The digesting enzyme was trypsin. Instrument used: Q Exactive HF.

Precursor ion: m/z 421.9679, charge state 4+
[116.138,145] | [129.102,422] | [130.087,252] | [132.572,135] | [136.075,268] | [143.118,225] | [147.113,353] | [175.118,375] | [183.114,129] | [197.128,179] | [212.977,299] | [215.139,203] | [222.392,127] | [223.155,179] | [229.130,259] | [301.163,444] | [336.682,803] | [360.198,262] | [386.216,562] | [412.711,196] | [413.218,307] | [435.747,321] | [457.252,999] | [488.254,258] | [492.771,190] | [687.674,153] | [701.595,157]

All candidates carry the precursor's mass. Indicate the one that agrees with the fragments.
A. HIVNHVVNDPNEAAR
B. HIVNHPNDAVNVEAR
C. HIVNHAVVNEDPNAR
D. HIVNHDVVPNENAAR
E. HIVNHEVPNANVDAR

Answer: C
b and y ions matched: 3 for A, 2 for B, 9 for C, 2 for D and 2 for E.

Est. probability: 99%
Assignments:
457.252 → y4
336.682 → b6 2+
386.216 → b7 2+
301.163 → b5 2+
175.118 → y1
435.747 → b8 2+
360.198 → y3
229.130 → y4 2+
492.771 → b9 2+
223.155 → a2